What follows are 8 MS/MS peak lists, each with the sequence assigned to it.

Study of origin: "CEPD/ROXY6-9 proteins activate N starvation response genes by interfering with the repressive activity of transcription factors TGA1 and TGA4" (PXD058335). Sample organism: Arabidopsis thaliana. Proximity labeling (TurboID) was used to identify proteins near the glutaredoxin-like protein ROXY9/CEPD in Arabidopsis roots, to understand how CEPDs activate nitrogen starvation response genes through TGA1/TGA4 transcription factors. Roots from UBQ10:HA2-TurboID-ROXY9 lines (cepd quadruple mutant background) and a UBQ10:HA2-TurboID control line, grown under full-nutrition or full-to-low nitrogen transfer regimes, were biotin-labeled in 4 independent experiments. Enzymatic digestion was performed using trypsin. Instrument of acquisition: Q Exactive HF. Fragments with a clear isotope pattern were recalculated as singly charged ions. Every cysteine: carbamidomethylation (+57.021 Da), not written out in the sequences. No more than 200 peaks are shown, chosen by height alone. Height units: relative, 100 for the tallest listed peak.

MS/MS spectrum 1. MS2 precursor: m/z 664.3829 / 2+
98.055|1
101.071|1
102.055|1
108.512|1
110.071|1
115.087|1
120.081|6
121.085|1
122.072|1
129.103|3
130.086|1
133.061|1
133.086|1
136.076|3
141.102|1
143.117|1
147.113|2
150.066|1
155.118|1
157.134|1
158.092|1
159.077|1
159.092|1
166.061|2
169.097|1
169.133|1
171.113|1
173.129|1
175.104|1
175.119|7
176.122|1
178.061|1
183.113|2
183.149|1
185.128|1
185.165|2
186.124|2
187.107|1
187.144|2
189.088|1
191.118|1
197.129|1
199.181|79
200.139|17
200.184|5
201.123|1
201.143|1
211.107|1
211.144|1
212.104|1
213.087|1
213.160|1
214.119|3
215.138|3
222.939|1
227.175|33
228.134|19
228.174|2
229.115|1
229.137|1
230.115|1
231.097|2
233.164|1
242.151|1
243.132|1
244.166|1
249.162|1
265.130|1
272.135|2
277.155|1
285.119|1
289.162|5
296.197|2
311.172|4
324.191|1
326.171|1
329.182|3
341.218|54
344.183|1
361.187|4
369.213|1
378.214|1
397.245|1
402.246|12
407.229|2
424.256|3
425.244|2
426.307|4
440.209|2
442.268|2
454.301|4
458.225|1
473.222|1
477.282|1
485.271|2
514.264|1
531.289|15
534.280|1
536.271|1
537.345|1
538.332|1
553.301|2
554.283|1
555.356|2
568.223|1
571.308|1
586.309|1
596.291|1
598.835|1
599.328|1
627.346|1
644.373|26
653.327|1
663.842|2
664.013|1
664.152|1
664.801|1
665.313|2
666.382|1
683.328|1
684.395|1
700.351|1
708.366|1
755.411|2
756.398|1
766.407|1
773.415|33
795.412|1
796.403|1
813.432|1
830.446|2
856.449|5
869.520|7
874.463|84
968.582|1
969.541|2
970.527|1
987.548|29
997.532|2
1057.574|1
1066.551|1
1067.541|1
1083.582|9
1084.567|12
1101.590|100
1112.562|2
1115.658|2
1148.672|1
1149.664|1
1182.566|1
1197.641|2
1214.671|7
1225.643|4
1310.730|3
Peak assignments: 175.119 = y(1) | 289.162 = y(2) | 402.246 = y(3) | 531.289 = y(4) | 644.373 = y(5) | 773.415 = y(6) | 874.463 = y(7) | 987.548 = y(8) | 1101.590 = y(9) | 1214.671 = y(10) | 227.175 = b(2) | 341.218 = b(3) | 454.301 = b(4) | 555.356 = b(5) | 684.395 = b(6) | 158.092 = y(1)-NH3 | 272.135 = y(2)-NH3 | 514.264 = y(4)-NH3 | 627.346 = y(5)-NH3 | 755.411 = y(6)-H2O | 856.449 = y(7)-H2O | 969.541 = y(8)-H2O | 970.527 = y(8)-NH3 | 485.271 = y(8)-H2O++ | 1083.582 = y(9)-H2O | 1084.567 = y(9)-NH3 | 1197.641 = y(10)-NH3 | 598.835 = y(10)-H2O++ | 599.328 = y(10)-NH3++ | 324.191 = b(3)-NH3 | 537.345 = b(5)-H2O | 666.382 = b(6)-H2O | 199.181 = a(2) | 426.307 = a(4) | 187.144 = int. LT-CO | 197.129 = int. LT-H2O | 200.139 = int. IN-CO | 213.087 = int. TE-H2O | 215.138 = int. LT | 228.134 = int. IN | 231.097 = int. TE | 243.132 = int. EL | 311.172 = int. NLT-H2O | 326.171 = int. LTE-H2O | 329.182 = int. NLT | 344.183 = int. LTE | 442.268 = int. INLT | 458.225 = int. NLTE | 473.222 = int. TELE | 102.055 = imm(E) | 176.122 = y(1) isotope | 200.184 = a(2) isotope | 201.143 = int. IN-CO isotope | 229.137 = int. IN isotope
Top candidate: IINLTELELNR
Confidence in the match: confident
Formula: C58H102N16O19 | Theoretical neutral mass: 1326.7507 Da | Precursor neutral mass: 1326.751 Da

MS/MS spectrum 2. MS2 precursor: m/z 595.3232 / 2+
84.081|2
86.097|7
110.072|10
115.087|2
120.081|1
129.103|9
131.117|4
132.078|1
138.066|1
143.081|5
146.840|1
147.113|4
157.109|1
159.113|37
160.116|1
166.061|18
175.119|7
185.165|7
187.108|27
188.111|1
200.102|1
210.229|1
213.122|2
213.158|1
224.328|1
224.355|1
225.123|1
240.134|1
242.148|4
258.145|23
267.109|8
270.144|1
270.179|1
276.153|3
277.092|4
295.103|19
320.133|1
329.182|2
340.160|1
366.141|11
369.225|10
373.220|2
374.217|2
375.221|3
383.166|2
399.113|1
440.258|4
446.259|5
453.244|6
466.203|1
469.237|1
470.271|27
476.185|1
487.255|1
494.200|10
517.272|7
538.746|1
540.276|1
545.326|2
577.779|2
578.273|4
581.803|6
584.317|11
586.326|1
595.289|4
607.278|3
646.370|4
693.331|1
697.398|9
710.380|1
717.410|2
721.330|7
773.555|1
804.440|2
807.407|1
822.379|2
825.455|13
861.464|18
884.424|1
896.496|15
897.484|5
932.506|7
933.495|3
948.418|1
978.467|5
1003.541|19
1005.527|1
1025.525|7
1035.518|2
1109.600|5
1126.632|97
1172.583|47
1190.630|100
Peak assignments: 147.113 = y(1) | 276.153 = y(2) | 375.221 = y(3) | 446.259 = y(4) | 545.326 = y(5) | 646.370 = y(6) | 717.410 = y(7) | 804.440 = y(8) | 861.464 = y(9) | 932.506 = y(10) | 1003.541 = y(11) | 187.108 = b(2) | 258.145 = b(3) | 329.182 = b(4) | 129.103 = y(1)-H2O | 240.134 = b(3)-H2O | 896.496 = b(11)-H2O | 1025.525 = b(12)-H2O | 159.113 = a(2) | 586.326 = precursor-H2O++ | 200.102 = int. AAG | 242.148 = int. VAA | 270.179 = int. VAV | 84.081 = imm(K-NH3) | 160.116 = a(2) isotope | 188.111 = b(2) isotope
Top candidate: SVAAGSATVAVEK
Confidence in the match: confident
Formula: C50H88N14O19 | Theoretical neutral mass: 1188.6350 Da | Precursor neutral mass: 1188.632 Da

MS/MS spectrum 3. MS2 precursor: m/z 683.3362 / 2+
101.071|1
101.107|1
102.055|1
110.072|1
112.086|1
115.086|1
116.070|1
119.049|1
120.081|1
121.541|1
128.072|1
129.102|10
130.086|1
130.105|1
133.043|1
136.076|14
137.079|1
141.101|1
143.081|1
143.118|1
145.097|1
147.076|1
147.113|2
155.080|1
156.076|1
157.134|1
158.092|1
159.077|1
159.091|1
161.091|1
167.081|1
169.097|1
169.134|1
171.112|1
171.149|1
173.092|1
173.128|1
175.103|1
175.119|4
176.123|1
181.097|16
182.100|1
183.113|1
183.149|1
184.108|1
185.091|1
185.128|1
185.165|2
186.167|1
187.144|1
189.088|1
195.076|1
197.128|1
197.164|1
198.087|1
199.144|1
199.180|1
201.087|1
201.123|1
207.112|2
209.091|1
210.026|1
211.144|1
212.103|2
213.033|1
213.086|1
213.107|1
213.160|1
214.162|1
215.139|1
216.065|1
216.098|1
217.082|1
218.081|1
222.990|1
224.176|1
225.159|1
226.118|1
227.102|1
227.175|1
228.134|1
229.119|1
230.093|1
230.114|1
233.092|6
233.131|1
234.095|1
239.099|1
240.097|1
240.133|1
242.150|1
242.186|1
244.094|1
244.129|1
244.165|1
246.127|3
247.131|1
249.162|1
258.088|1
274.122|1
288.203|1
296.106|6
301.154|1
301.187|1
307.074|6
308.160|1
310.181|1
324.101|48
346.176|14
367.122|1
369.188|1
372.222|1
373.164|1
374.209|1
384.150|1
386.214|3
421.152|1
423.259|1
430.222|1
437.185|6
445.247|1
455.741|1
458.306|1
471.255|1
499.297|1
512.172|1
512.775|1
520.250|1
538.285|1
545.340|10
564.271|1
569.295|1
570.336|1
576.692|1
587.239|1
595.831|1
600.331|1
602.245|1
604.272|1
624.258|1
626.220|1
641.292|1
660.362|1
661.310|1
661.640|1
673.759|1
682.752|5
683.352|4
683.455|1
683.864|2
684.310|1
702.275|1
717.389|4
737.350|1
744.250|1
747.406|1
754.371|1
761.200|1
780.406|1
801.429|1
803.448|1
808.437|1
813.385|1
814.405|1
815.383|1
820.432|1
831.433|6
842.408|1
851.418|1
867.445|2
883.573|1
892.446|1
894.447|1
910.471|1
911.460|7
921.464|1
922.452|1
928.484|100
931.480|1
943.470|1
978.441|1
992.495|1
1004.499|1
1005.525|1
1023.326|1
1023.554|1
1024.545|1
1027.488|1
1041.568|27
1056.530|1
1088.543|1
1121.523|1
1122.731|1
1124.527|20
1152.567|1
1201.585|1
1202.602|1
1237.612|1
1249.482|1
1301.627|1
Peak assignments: 147.113 = y(1) | 423.259 = y(3) | 538.285 = y(4) | 780.406 = y(6) | 867.445 = y(7) | 1124.527 = y(9) | 1237.612 = y(10) | 242.150 = b(2) | 129.102 = y(1)-H2O | 130.086 = y(1)-NH3 | 101.071 = a(1) | 101.107 = imm(K) | 102.055 = imm(E) | 133.043 = imm(C(cam)) | 136.076 = imm(Y) | 130.105 = y(1)-H2O isotope | 137.079 = imm(Y) isotope
Top candidate: QLPCSLEDLYK
Confidence in the match: fairly confident
Formula: C60H96N14O20S | Theoretical neutral mass: 1364.6646 Da | Precursor neutral mass: 1364.658 Da
Further peaks fit a co-eluting peptide: YCLPNGDSGIIR/2 at m/z 682.83, with 175.119 = y(1) | 288.203 = y(2) | 324.101 = b(2) | 437.185 = b(3) | 458.306 = y(4) | 545.340 = y(5) | 717.389 = y(7) | 831.433 = y(8) | 928.484 = y(9) | 1041.568 = y(10)

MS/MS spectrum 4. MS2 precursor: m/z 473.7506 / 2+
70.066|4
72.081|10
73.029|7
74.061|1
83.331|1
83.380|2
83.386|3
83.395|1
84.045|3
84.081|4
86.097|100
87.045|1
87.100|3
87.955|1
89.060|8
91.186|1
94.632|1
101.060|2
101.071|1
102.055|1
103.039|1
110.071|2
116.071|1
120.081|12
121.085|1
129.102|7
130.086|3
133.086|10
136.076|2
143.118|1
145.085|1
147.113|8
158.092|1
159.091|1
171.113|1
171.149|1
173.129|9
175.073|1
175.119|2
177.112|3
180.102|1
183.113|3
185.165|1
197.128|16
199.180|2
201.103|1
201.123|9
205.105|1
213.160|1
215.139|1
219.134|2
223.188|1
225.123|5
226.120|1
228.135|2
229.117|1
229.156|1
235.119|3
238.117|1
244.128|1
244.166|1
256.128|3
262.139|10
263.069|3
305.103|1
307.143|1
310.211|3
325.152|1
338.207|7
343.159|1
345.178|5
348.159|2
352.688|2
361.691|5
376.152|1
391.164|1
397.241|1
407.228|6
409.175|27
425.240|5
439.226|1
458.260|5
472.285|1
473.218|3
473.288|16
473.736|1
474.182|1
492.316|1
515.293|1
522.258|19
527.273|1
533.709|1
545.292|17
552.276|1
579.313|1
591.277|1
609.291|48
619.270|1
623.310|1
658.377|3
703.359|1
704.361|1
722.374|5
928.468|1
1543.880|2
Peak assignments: 147.113 = y(1) | 262.139 = y(2) | 409.175 = y(3) | 522.258 = y(4) | 609.291 = y(5) | 722.374 = y(6) | 361.691 = y(6)++ | 225.123 = b(2) | 338.207 = b(3) | 425.240 = b(4) | 129.102 = y(1)-H2O | 130.086 = y(1)-NH3 | 244.128 = y(2)-H2O | 345.178 = y(3)-CH4SO | 391.164 = y(3)-H2O | 458.260 = y(4)-CH4SO | 545.292 = y(5)-CH4SO | 591.277 = y(5)-H2O | 658.377 = y(6)-CH4SO | 704.361 = y(6)-H2O | 352.688 = y(6)-H2O++ | 407.228 = b(4)-H2O | 84.045 = a(1) | 197.128 = a(2) | 310.211 = a(3) | 397.241 = a(4) | 173.129 = int. LS-CO | 183.113 = int. LS-H2O | 201.123 = int. LS | 263.069 = int. M(ox)D | 348.159 = int. SIM(ox) | 376.152 = int. IM(ox)D | 84.081 = imm(K-NH3) | 86.097 = imm(L/I) | 101.071 = imm(Q) | 87.100 = imm(L/I) isotope
Top candidate: (pyro)-QLLSIM(ox)DK
Confidence in the match: confident
Formula: C41H71N9O14S | Theoretical neutral mass: 945.4841 Da | Precursor neutral mass: 945.487 Da

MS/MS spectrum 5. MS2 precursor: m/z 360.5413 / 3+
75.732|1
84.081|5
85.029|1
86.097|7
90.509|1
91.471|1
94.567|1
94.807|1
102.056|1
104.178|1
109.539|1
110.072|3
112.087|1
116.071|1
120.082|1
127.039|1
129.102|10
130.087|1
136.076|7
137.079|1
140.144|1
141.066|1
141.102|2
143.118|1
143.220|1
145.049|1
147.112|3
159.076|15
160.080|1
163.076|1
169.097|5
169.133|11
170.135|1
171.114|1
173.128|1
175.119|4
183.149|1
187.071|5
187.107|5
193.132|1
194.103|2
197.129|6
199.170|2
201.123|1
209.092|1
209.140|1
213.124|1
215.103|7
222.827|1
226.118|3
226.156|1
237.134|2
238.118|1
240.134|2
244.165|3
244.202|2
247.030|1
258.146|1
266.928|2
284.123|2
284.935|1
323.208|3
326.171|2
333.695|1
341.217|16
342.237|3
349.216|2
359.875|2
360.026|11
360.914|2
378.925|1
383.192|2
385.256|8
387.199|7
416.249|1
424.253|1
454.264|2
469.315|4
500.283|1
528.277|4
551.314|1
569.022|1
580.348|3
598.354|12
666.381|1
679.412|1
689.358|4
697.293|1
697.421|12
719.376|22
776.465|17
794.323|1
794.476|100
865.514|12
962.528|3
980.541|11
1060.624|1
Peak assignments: 147.112 = y(1) | 244.165 = y(2) | 341.217 = y(3) | 171.114 = y(3)++ | 469.315 = y(4) | 598.354 = y(5) | 697.421 = y(6) | 349.216 = y(6)++ | 794.476 = y(7) | 865.514 = y(8) | 980.541 = y(9) | 215.103 = b(2) | 383.192 = b(4) | 129.102 = y(1)-H2O | 130.087 = y(1)-NH3 | 226.156 = y(2)-H2O | 323.208 = y(3)-H2O | 580.348 = y(5)-H2O | 679.412 = y(6)-H2O | 776.465 = y(7)-H2O | 424.253 = y(8)-H2O++ | 962.528 = y(9)-H2O | 187.107 = a(2) | 258.146 = a(3) | 141.102 = int. AP-CO | 159.076 = int. DA-CO | 169.097 = int. AP | 169.133 = int. PV-CO | 187.071 = int. DA | 197.129 = int. PV | 284.123 = int. DAP | 326.171 = int. PVE | 454.264 = int. PVEK | 551.314 = int. PVEKP | 84.081 = imm(K-NH3) | 102.056 = imm(E) | 160.080 = int. DA-CO isotope | 170.135 = int. PV-CO isotope
Top candidate: VDAPVEKPPK
Confidence in the match: confident
Formula: C49H82N12O15 | Theoretical neutral mass: 1078.6023 Da | Precursor neutral mass: 1078.602 Da

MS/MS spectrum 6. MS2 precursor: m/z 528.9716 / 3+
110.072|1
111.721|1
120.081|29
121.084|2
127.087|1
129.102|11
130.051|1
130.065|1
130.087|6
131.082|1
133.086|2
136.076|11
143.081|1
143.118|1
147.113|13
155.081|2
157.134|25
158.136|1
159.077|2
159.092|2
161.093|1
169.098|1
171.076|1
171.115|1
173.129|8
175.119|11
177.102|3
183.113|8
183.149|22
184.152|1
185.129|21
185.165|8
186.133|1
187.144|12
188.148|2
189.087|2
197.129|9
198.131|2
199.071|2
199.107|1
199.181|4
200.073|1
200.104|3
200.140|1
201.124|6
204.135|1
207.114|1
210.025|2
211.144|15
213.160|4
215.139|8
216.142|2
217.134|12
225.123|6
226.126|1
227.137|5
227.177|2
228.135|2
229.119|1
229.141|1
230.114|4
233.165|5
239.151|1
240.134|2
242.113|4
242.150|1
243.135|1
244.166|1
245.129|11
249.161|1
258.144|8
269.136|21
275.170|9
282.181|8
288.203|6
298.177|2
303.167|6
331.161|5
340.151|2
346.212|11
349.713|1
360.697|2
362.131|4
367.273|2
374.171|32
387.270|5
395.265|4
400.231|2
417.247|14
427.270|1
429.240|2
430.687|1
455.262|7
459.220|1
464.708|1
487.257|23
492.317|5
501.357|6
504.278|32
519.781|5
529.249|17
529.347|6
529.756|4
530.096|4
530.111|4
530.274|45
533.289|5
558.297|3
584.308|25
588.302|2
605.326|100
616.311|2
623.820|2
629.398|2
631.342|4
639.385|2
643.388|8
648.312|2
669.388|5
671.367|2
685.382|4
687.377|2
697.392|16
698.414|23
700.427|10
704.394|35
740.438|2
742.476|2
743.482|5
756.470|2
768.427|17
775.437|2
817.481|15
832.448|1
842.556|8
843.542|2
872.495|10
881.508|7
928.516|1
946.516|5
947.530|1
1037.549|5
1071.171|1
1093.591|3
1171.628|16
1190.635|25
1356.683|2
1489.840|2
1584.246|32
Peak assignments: 147.113 = y(1) | 275.170 = y(2) | 346.212 = y(3) | 417.247 = y(4) | 504.278 = y(5) | 605.326 = y(6) | 303.167 = y(6)++ | 704.394 = y(7) | 817.481 = y(8) | 946.516 = y(9) | 1093.591 = y(10) | 1190.635 = y(11) | 185.129 = b(2) | 282.181 = b(3) | 395.265 = b(4) | 492.317 = b(5) | 639.385 = b(6) | 768.427 = b(7) | 881.508 = b(8) | 129.102 = y(1)-H2O | 130.087 = y(1)-NH3 | 258.144 = y(2)-NH3 | 487.257 = y(5)-NH3 | 588.302 = y(6)-NH3 | 928.516 = y(9)-H2O | 157.134 = a(2) | 367.273 = a(4) | 740.438 = a(7) | 131.082 = int. SA-CO | 143.081 = int. AA | 159.077 = int. SA | 161.093 = int. TS-CO | 169.098 = int. AP | 171.076 = int. TS-H2O | 173.129 = int. VT-CO | 183.113 = int. VT-H2O | 183.149 = int. PL-CO | 185.165 = int. LV-CO | 189.087 = int. TS | 200.104 = int. AQ | 201.124 = int. VT | 211.144 = int. PL | 213.160 = int. LV | 215.139 = int. EL-CO | 217.134 = int. PF-CO | 225.123 = int. EL-H2O | 230.114 = int. SAA | 243.135 = int. EL | 245.129 = int. PF | 331.161 = int. TSAA | 374.171 = int. PFE | 455.262 = int. PLPF | 584.308 = int. PLPFE | 697.392 = int. PLPFEL | 120.081 = imm(F) | 121.084 = imm(F) isotope | 158.136 = a(2) isotope | 184.152 = int. PL-CO isotope | 186.133 = b(2) isotope | 216.142 = int. EL-CO isotope | 226.126 = int. EL-H2O isotope
Top candidate: LAPLPFELVTSAAQK
Confidence in the match: confident
Formula: C74H121N17O21 | Theoretical neutral mass: 1583.8923 Da | Precursor neutral mass: 1583.893 Da

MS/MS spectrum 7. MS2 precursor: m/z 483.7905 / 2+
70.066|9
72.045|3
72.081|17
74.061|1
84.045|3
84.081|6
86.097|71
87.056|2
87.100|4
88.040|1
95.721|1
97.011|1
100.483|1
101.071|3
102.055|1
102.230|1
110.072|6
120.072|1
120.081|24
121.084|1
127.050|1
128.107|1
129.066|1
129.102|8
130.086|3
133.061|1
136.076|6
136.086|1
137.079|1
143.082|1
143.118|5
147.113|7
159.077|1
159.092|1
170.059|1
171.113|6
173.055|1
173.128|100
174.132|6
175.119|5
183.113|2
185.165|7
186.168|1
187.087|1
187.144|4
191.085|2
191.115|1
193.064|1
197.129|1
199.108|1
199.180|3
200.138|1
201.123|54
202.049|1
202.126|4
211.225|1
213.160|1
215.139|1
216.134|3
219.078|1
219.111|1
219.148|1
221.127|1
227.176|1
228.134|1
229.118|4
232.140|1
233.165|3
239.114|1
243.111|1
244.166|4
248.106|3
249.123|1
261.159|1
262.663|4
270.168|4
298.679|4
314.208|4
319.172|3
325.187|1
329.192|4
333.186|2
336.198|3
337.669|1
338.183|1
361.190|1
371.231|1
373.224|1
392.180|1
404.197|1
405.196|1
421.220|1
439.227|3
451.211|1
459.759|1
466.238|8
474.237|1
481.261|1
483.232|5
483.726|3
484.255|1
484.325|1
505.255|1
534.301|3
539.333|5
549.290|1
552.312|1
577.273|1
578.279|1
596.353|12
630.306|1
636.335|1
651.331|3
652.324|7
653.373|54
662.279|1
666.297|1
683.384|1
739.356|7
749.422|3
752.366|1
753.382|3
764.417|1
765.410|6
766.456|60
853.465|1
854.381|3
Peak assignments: 175.119 = y(1) | 329.192 = y(3) | 539.333 = y(5) | 270.168 = y(5)++ | 596.353 = y(6) | 298.679 = y(6)++ | 653.373 = y(7) | 766.456 = y(8) | 201.123 = b(2) | 314.208 = b(3) | 371.231 = b(4) | 749.422 = y(8)-NH3 | 183.113 = b(2)-H2O | 173.128 = a(2) | 143.118 = int. LG-CO | 171.113 = int. LG | 199.180 = int. IL-CO | 227.176 = int. IL | 228.134 = int. LGG | 325.187 = int. LGGP | 70.066 = imm(P) | 86.097 = imm(L/I) | 87.100 = imm(L/I) isotope | 174.132 = a(2) isotope | 202.126 = b(2) isotope
Top candidate: SILGGPLGPR
Confidence in the match: confident
Formula: C43H75N13O12 | Theoretical neutral mass: 965.5658 Da | Precursor neutral mass: 965.566 Da

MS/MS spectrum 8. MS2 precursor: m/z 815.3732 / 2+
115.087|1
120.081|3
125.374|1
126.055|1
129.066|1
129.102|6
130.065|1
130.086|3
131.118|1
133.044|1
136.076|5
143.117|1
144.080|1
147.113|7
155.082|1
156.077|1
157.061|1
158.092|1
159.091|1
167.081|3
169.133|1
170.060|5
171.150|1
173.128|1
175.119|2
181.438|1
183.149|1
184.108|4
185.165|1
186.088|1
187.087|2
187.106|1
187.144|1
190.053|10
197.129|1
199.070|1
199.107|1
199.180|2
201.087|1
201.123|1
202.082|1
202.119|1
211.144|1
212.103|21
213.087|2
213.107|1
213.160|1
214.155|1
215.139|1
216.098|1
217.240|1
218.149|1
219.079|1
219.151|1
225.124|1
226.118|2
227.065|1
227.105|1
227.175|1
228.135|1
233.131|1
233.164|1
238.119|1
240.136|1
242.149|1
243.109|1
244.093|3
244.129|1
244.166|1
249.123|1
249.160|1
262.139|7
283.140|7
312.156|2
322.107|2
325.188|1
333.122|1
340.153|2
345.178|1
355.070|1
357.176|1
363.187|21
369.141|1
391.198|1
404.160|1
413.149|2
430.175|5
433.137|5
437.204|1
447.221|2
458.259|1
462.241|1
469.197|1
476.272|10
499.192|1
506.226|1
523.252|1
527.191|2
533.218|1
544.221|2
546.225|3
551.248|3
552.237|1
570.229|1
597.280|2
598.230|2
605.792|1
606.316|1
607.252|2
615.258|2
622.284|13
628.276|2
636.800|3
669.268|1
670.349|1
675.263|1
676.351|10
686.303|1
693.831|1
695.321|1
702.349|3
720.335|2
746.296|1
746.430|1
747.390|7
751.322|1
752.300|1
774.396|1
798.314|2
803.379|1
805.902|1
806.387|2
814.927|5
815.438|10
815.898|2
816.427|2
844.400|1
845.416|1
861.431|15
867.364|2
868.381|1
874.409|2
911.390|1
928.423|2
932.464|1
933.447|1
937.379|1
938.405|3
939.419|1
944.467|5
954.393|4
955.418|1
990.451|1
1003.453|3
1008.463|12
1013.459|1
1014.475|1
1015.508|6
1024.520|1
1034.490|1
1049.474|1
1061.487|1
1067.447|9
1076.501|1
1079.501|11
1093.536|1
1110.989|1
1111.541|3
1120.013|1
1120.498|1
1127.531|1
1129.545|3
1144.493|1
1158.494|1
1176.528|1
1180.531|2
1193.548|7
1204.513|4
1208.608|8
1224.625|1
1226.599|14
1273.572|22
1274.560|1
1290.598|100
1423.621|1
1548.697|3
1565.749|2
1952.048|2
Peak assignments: 147.113 = y(1) | 262.139 = y(2) | 363.187 = y(3) | 476.272 = y(4) | 676.351 = y(6) | 747.390 = y(7) | 861.431 = y(8) | 1008.463 = y(9) | 1079.501 = y(10) | 1193.548 = y(11) | 597.280 = y(11)++ | 1290.598 = y(12) | 702.349 = y(13)++ | 227.065 = b(2) | 340.153 = b(3) | 437.204 = b(4) | 551.248 = b(5) | 622.284 = b(6) | 954.393 = b(9) | 129.102 = y(1)-H2O | 130.086 = y(1)-NH3 | 244.129 = y(2)-H2O | 345.178 = y(3)-H2O | 458.259 = y(4)-H2O | 844.400 = y(8)-NH3 | 944.467 = y(9)-CH4SO | 990.451 = y(9)-H2O | 1015.508 = y(10)-CH4SO | 1061.487 = y(10)-H2O | 1129.545 = y(11)-CH4SO | 1176.528 = y(11)-NH3 | 1226.599 = y(12)-CH4SO | 1273.572 = y(12)-NH3 | 636.800 = y(12)-H2O++ | 670.349 = y(13)-CH4SO++ | 693.831 = y(13)-NH3++ | 752.300 = b(7)-NH3 | 937.379 = b(9)-NH3 | 199.070 = a(2) | 312.156 = a(3) | 523.252 = a(5) | 158.092 = int. NA-CO | 183.149 = int. LP-CO | 184.108 = int. PN-CO | 186.088 = int. NA | 187.144 = int. IT-CO | 197.129 = int. IT-H2O | 201.087 = int. AE | 211.144 = int. LP | 212.103 = int. PN | 215.139 = int. IT | 219.079 = int. AM(ox) | 283.140 = int. PNA | 325.188 = int. LPN | 333.122 = int. NAM(ox) | 404.160 = int. AM(ox)NA | 430.175 = int. PNAM(ox) | 544.221 = int. PNAM(ox)N | 615.258 = int. PNAM(ox)NA | 213.107 = int. PN isotope
Top candidate: (pyro)-QDLPNAM(ox)NAAEITDK
Confidence in the match: confident
Formula: C67H108N18O27S | Theoretical neutral mass: 1628.7352 Da | Precursor neutral mass: 1628.732 Da